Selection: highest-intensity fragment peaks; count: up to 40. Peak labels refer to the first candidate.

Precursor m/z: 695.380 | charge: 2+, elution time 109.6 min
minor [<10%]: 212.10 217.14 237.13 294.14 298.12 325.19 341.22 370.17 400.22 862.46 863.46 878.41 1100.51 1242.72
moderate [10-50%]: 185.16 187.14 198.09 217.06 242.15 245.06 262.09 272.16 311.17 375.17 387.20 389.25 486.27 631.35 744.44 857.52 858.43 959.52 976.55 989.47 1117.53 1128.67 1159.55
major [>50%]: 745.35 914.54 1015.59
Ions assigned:
b2-CH4SO: 198.09
internal-QI: 242.15
b2-NH3: 245.06
b2: 262.09
internal-LTG: 272.16
b3-CH4SO: 311.17
b3: 375.17
y3: 389.25
y6: 744.44
y7: 857.52
y8: 914.54
y9: 1015.59
y10: 1128.67
y11: 1242.72
First choice: M[+15.9949]NLTGINQITLR, firm
Modifications: oxidation on M1
Explained intensity: 50%
Backbone bonds with an ion: 7 of 11

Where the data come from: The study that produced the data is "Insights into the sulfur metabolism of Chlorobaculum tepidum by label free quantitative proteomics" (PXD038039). The origin of the sample is Chlorobaculum tepidum TLS. Experimental condition: material: whole cell lysate; time: 20 hours post incubation. The proteins were cleaved with trypsin. Fragmented using HCD.